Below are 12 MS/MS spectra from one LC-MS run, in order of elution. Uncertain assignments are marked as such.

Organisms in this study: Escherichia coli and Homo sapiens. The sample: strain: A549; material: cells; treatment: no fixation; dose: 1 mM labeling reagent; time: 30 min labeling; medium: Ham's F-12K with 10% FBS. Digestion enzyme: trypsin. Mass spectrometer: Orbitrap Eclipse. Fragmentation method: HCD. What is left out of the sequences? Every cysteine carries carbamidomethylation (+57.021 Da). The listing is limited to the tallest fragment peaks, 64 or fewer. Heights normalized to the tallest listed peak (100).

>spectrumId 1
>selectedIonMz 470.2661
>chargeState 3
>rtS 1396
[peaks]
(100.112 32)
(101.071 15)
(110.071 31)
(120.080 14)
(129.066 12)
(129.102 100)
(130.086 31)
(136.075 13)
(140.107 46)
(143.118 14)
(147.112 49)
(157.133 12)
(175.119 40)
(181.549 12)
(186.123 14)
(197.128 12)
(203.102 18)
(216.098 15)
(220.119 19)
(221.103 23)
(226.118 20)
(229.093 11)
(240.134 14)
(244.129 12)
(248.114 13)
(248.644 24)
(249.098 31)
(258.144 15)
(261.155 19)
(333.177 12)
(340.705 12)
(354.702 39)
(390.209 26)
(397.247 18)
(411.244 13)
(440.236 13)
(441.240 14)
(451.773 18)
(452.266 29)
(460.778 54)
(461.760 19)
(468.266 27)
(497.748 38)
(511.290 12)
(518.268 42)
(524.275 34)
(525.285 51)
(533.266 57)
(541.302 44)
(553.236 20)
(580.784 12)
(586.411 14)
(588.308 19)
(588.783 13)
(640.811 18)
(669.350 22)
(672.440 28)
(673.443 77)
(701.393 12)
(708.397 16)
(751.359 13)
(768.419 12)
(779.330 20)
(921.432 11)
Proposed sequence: MRVHK[Propionyl]INNVNK
Reliability: 0.90
Other candidates: none
Species: Homo sapiens
Interpreted peaks:
147.11	y1
261.16	y2
588.31	y5
701.39	y6
524.28	b4
708.40	b5
354.70	b5²⁺
411.24	b6²⁺
468.27	b7²⁺
525.29	b8²⁺
129.10	y1-H2O
130.09	y1-NH3
244.13	y2-NH3
110.07	imm. H

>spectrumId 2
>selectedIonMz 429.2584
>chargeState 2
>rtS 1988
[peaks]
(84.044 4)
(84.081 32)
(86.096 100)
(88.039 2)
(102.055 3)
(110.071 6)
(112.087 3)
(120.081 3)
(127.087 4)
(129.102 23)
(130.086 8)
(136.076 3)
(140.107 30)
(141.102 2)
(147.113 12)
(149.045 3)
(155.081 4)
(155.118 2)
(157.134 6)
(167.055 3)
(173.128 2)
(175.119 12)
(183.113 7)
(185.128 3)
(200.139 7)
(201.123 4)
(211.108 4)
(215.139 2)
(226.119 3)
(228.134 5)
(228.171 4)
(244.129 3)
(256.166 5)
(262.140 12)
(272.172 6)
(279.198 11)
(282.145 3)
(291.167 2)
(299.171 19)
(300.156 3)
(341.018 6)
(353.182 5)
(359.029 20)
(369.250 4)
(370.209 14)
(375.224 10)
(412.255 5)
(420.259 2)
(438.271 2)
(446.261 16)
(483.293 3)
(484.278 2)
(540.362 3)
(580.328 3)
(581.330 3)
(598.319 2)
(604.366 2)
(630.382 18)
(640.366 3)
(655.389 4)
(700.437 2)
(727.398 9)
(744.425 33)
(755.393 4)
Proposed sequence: INK[Propionyl]ALDK
Reliability: 0.90
Other candidates: none
Species: Homo sapiens
Interpreted peaks:
147.11	y1
262.14	y2
375.22	y3
446.26	y4
630.38	y5
744.43	y6
228.13	b2
412.26	b3
483.29	b4
129.10	y1-H2O
130.09	y1-NH3
244.13	y2-H2O
727.40	y6-NH3
211.11	b2-NH3
200.14	a2
157.13	internal AL-CO
185.13	internal AL
228.17	internal K[Propionyl]A-CO
256.17	internal K[Propionyl]A
299.17	internal NK[Propionyl]
300.16	internal ALD
369.25	internal K[Propionyl]AL
370.21	internal NK[Propionyl]A
484.28	internal K[Propionyl]ALD
84.08	imm. K-NH3
86.10	imm. L/I
88.04	imm. D

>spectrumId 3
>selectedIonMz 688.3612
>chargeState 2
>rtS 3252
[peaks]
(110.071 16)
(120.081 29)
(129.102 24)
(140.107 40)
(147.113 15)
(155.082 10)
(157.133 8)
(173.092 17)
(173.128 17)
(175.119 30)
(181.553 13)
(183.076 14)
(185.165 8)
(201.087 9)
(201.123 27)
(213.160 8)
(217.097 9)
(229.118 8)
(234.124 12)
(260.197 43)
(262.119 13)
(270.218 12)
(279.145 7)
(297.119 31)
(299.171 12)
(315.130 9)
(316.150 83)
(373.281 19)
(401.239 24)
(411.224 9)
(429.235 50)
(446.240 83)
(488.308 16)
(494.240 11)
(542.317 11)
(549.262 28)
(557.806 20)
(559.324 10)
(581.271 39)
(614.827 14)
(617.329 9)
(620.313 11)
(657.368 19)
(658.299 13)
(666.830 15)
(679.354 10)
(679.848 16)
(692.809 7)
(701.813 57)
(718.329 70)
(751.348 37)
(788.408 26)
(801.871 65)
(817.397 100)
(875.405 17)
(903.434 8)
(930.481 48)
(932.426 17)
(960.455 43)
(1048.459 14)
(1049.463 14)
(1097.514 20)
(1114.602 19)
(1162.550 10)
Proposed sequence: FNK[Propionyl]IVHSSMTR
Reliability: 0.90
Other candidates: none
Species: Homo sapiens
Interpreted peaks:
175.12	y1
494.24	y4
581.27	y5
718.33	y6
817.40	y7
930.48	y8
1114.60	y9
557.81	y9²⁺
614.83	y10²⁺
262.12	b2
446.24	b3
559.32	b4
234.12	a2
679.35	precursor-H2O²⁺
679.85	precursor-NH3²⁺
110.07	imm. H
120.08	imm. F

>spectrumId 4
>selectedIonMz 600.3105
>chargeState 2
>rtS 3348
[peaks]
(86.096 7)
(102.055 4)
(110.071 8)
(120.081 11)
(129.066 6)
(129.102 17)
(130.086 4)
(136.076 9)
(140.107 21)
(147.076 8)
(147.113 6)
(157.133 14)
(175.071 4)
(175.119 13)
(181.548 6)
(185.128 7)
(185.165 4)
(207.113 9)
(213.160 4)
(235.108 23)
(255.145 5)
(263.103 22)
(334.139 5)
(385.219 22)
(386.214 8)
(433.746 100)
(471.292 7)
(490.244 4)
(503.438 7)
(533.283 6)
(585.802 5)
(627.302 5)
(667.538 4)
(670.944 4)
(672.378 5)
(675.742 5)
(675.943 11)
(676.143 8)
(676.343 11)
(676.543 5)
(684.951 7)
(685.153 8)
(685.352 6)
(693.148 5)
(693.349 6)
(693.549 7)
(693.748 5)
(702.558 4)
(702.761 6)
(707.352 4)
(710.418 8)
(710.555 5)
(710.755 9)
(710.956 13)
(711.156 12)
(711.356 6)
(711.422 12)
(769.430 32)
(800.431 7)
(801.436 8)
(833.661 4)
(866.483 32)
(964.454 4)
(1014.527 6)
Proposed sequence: DFAPPGQQK[Propionyl]R
Reliability: 0.85
Other candidates: none
Species: Homo sapiens
Interpreted peaks:
175.12	y1
672.38	y5
769.43	y6
385.22	y6²⁺
866.48	y7
433.75	y7²⁺
263.10	b2
334.14	b3
235.11	a2
120.08	imm. F

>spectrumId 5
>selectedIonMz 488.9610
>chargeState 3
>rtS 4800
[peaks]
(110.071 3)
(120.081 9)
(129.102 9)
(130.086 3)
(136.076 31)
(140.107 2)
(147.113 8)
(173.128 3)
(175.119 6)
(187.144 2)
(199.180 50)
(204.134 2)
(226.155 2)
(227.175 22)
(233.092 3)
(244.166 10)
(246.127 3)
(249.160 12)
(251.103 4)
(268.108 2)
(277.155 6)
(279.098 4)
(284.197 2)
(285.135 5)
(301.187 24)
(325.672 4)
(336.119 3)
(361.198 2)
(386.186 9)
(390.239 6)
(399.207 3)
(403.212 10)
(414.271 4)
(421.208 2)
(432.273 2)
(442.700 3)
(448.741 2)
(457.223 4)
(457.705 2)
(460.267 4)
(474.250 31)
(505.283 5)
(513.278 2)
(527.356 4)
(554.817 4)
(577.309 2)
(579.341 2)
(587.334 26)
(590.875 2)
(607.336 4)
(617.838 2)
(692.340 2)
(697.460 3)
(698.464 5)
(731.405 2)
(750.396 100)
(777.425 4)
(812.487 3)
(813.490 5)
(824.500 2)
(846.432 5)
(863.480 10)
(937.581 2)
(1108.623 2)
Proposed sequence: FHIQRN[Deamidated]VIVIPK
Reliability: 0.80
Other candidates: FHIQ[Deamidated]RNVIVIPK, 0.05
These differ only in where the modification sits.
Species: Homo sapiens
Interpreted peaks for the first candidate:
147.11	y1
244.17	y2
590.88	y10²⁺
285.14	b2
399.21	b6²⁺
448.74	b7²⁺
505.28	b8²⁺
1108.62	b9
554.82	b9²⁺
129.10	y1-H2O
130.09	y1-NH3
226.16	y2-H2O
110.07	imm. H
120.08	imm. F

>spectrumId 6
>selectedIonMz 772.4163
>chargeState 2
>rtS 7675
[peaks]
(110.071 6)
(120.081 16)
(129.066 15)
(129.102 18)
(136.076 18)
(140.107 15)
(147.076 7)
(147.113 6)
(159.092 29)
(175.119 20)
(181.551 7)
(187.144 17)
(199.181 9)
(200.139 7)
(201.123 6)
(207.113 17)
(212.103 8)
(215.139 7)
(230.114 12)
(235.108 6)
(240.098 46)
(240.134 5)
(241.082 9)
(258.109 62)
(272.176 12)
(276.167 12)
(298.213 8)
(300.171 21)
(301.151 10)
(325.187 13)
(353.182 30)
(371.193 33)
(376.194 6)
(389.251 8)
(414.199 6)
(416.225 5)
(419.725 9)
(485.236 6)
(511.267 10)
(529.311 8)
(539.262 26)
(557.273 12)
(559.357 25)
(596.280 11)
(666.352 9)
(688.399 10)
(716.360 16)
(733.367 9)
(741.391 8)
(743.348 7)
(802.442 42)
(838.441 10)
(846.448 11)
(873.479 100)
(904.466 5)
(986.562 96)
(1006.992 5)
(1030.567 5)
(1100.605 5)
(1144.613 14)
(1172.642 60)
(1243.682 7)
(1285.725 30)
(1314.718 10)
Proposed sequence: EQLWLANEGLITR selected as M+1
Reliability: 0.90
Other candidates: none
Interpreted peaks:
175.12	y1
276.17	y2
389.25	y3
559.36	y5
688.40	y6
802.44	y7
873.48	y8
986.56	y9
1172.64	y10
1285.73	y11
258.11	b2
371.19	b3
557.27	b4
741.39	b6
240.10	b2-H2O
241.08	b2-NH3
353.18	b3-H2O
539.26	b4-H2O
230.11	a2
187.14	internal IT-CO
215.14	internal IT
272.18	internal LW-CO
300.17	internal LW
414.20	internal NEGL
159.09	imm. W

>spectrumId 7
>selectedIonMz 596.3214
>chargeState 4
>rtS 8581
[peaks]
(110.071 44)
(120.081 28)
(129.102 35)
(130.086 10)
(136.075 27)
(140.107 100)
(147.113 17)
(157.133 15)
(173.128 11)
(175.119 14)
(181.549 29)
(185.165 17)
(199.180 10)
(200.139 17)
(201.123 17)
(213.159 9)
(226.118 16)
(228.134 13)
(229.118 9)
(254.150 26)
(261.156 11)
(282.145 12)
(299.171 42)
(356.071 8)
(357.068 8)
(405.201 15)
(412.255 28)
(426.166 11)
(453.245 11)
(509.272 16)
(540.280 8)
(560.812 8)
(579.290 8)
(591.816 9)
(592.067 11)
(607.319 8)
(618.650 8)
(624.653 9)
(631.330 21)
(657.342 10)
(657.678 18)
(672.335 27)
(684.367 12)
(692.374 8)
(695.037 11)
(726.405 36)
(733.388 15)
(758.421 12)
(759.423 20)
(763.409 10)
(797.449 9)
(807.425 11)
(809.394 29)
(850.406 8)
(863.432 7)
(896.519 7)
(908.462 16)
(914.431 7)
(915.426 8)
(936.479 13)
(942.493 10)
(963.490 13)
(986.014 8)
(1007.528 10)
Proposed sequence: K[Propionyl]NLVEQHIQDIVVHYTFNK selected as M+1
Reliability: 0.75
Other candidates: none
Interpreted peaks:
147.11	y1
261.16	y2
509.27	y4
672.34	y5
809.39	y6
405.20	y6²⁺
908.46	y7
1007.53	y8
560.81	y9²⁺
807.43	y13²⁺
657.34	y16³⁺
695.04	y17³⁺
299.17	b2
412.26	b3
453.25	b7²⁺
631.33	b10²⁺
129.10	y1-H2O
130.09	y1-NH3
282.15	b2-NH3
157.13	a1
591.82	precursor-NH3⁴⁺
185.17	internal LV-CO
200.14	internal NL-CO
201.12	internal VE-CO
213.16	internal LV
228.13	internal NL
229.12	internal VE
110.07	imm. H
120.08	imm. F
136.08	imm. Y
592.07	precursor-NH3⁴⁺ iso1
657.68	y16³⁺ iso1

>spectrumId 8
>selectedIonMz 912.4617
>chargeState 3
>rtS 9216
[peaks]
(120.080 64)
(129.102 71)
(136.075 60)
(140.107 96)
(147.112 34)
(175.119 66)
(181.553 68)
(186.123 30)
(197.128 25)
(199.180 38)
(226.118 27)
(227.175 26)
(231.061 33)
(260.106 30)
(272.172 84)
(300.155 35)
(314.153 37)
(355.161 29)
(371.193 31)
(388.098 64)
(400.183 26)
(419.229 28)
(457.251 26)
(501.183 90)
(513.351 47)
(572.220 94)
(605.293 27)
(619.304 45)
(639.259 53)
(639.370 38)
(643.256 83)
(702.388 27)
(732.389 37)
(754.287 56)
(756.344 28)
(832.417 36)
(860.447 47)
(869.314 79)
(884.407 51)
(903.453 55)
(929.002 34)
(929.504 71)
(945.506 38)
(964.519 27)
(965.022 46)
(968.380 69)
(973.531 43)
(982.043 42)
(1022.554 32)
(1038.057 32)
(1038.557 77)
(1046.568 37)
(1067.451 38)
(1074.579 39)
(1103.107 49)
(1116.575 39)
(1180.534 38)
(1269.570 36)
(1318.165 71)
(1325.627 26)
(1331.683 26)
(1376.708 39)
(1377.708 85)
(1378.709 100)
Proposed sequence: YAK[Propionyl]DALNLAQMQEQTLQLEQQSK selected as M+1
Reliability: 0.90
Other candidates: none
Species: Homo sapiens
Interpreted peaks:
147.11	y1
619.30	y5
732.39	y6
860.45	y7
973.53	y8
1074.58	y9
1331.68	y11
419.23	b3
605.29	b5
832.42	b7
945.51	b8
129.10	y1-H2O
136.08	imm. Y

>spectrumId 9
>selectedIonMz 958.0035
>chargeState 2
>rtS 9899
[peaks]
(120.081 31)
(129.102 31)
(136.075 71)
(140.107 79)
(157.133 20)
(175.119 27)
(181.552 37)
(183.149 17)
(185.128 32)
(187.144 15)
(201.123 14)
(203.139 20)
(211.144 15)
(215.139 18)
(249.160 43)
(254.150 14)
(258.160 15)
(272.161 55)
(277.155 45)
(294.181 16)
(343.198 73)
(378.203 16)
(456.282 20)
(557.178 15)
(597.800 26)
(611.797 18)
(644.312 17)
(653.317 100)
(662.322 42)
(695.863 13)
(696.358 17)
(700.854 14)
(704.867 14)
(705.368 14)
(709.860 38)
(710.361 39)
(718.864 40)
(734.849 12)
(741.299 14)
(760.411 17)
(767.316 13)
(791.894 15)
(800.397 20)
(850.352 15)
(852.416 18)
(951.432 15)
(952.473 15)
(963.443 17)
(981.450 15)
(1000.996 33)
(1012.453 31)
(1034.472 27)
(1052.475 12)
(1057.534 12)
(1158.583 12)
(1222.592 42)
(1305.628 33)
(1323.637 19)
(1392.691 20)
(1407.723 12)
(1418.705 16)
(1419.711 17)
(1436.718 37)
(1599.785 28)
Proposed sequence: SK[Propionyl]ALGSDHCPITLYLAL
Reliability: 0.90
Other candidates: none
Species: Homo sapiens
Interpreted peaks:
203.14	y2
272.16	b2
343.20	b3
456.28	b4
852.42	b8
1012.45	b9
1222.59	b11
611.80	b11²⁺
1323.64	b12
662.32	b12²⁺
1436.72	b13
718.86	b13²⁺
1599.79	b14
800.40	b14²⁺
185.13	y2-H2O
254.15	b2-H2O
1305.63	b12-H2O
653.32	b12-H2O²⁺
1418.71	b13-H2O
709.86	b13-H2O²⁺
183.15	internal PI-CO
187.14	internal IT-CO
211.14	internal PI
215.14	internal IT
249.16	internal LY-CO
277.16	internal LY
378.20	internal TLY
136.08	imm. Y
710.36	b13-H2O²⁺ iso1
1419.71	b13-H2O iso1

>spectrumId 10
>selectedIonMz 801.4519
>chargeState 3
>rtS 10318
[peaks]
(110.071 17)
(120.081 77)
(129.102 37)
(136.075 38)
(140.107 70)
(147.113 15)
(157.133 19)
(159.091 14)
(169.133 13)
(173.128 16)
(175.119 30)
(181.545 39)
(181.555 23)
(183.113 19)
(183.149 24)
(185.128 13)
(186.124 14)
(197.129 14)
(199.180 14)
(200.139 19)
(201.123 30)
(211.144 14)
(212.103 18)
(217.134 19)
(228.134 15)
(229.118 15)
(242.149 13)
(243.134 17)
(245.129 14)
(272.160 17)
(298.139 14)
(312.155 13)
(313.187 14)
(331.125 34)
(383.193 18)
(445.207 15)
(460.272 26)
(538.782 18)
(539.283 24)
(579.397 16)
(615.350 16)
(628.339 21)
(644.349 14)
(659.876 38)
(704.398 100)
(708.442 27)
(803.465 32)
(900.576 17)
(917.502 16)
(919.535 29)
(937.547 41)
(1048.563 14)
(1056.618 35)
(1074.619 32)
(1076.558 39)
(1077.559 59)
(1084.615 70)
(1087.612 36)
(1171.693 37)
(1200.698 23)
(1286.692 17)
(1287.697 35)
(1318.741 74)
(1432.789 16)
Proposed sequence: IRPVIEQTFPFSK[Propionyl]VPEAFLK
Reliability: 0.40
Other candidates: none
Interpreted peaks:
147.11	y1
704.40	y6
803.47	y7
1074.62	y9
1318.74	y11
659.88	y11²⁺
579.40	b5
708.44	b6
937.55	b8
1084.62	b9
129.10	y1-H2O
1056.62	y9-H2O
175.12	b3-H2O²⁺
919.54	b8-H2O
460.27	b8-H2O²⁺
298.14	internal PEA
445.21	internal PEAF
615.35	internal PFSK[Propionyl]V
120.08	imm. F

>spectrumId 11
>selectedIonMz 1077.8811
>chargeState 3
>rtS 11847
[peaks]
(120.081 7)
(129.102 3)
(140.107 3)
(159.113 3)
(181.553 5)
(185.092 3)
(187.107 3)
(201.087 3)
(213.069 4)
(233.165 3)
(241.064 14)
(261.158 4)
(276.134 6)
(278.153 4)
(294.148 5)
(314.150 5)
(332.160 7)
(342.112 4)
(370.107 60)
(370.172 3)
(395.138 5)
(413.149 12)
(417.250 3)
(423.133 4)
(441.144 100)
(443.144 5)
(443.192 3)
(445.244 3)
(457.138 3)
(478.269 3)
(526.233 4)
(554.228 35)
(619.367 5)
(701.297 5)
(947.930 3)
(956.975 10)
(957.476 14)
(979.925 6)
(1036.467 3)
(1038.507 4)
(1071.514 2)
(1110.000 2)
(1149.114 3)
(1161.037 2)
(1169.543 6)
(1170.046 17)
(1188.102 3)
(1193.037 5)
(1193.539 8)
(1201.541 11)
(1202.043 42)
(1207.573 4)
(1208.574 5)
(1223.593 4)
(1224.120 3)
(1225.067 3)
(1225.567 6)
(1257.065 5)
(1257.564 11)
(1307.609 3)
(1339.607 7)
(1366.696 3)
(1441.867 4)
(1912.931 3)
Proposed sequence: SVNSLDGLASVLYPGCDTLDKVFTYAKNK[Propionyl]
Reliability: 0.35
Other candidates: none
Interpreted peaks:
1912.93	y16
956.98	y16²⁺
1038.51	y17²⁺
1188.10	y20²⁺
187.11	b2
370.17	b4-H2O
159.11	a2
120.08	imm. F
957.48	y16²⁺ iso1

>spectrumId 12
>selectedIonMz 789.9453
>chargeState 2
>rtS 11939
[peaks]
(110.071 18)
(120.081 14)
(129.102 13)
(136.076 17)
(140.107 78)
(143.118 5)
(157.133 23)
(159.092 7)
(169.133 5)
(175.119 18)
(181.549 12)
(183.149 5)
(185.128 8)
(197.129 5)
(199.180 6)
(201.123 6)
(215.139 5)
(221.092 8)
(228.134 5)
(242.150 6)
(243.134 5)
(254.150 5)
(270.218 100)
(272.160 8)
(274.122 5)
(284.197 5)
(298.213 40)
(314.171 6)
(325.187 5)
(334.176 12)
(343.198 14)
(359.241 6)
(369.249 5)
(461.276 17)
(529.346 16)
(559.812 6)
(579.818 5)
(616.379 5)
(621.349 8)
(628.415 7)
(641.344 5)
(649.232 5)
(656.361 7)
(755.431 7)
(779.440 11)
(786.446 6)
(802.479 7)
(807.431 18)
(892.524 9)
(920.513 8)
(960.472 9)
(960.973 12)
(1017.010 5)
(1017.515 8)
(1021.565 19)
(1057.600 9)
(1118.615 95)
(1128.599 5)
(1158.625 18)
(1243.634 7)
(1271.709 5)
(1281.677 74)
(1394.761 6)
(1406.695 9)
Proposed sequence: K[Propionyl]IYPTIWWLFR
Reliability: 0.85
Other candidates: none
Species: Homo sapiens
Interpreted peaks:
175.12	y1
621.35	y4
807.43	y5
920.51	y6
1021.57	y7
1118.62	y8
559.81	y8²⁺
1281.68	y9
641.34	y9²⁺
1394.76	y10
298.21	b2
461.28	b3
755.43	b6-NH3
157.13	a1
270.22	a2
197.13	internal TI-H2O
215.14	internal TI
120.08	imm. F
136.08	imm. Y
159.09	imm. W